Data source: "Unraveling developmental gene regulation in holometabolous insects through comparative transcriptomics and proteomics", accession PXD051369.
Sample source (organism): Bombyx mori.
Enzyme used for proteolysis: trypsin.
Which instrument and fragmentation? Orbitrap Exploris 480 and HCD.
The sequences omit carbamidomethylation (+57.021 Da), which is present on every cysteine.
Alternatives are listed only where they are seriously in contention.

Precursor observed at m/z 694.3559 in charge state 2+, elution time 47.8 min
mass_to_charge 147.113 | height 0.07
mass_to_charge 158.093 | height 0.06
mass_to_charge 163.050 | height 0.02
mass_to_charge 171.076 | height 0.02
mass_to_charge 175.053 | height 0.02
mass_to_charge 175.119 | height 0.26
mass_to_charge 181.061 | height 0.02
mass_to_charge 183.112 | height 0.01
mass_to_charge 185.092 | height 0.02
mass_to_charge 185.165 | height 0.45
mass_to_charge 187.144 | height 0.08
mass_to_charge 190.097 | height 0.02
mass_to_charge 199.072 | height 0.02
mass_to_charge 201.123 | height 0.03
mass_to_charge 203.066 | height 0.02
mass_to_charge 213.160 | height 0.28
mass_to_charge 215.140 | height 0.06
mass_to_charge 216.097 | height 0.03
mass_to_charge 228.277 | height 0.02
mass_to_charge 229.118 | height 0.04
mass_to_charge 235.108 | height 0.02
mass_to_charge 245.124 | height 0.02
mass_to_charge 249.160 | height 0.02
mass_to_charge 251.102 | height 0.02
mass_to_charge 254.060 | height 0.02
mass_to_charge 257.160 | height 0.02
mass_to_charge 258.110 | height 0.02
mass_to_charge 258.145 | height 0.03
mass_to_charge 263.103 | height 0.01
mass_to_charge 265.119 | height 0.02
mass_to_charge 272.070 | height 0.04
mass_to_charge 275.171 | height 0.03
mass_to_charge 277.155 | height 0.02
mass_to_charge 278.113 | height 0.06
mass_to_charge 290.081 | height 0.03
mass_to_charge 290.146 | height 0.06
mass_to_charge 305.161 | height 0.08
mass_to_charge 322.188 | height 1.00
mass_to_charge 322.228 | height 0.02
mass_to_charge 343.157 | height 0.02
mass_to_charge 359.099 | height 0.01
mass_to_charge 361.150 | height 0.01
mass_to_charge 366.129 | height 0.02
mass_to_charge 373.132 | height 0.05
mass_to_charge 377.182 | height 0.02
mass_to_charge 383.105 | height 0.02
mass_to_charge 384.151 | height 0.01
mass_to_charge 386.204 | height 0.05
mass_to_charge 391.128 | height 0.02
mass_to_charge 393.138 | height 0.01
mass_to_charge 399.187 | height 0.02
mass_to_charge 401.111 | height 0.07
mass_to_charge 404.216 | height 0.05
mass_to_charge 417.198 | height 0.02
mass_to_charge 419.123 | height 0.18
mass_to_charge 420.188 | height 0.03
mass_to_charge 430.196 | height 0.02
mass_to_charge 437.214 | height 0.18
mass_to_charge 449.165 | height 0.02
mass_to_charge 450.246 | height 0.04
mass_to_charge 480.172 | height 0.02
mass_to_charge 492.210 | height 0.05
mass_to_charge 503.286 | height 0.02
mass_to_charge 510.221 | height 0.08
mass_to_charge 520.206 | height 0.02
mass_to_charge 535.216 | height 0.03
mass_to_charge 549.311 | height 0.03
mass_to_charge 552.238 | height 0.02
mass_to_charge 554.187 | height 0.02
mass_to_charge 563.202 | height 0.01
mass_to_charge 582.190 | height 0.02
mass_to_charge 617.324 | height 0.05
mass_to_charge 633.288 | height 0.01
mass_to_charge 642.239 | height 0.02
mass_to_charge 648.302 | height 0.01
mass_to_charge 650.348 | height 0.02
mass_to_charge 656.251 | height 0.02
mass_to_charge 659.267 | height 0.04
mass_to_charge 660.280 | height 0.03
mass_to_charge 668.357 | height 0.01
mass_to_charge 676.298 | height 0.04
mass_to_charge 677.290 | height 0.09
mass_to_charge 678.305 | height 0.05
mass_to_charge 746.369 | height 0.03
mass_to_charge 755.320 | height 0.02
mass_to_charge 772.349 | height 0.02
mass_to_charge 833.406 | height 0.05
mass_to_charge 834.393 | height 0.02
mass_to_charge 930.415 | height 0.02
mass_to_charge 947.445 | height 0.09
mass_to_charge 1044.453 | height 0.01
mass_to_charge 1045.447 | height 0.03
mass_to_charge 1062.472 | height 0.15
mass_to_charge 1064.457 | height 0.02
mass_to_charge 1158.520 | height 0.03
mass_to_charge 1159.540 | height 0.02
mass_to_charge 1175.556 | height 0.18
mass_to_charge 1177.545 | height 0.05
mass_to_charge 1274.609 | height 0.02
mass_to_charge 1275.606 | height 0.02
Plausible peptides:
1. IVIDNSENVEQK - very high, 99%
PTMs: none | Mass error: -1.3 ppm | Matched intensity: 32% | Backbone bonds with an ion: 11 of 11 | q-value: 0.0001
Peak identities:
147.113	y1
185.165	a2
213.160	b2
257.160	y2-H2O
258.145	y2-NH3
275.171	y2
386.204	y3-H2O
404.216	y3
417.198	y7^2
430.196	internal-IDNS
503.286	y4
617.324	y5
746.369	y6
833.406	y7
930.415	y8-NH3
947.445	y8
1044.453	y9-H2O
1045.447	y9-NH3
1062.472	y9
1158.520	y10-NH3
1175.556	y10
1274.609	y11
1275.606	y11 13C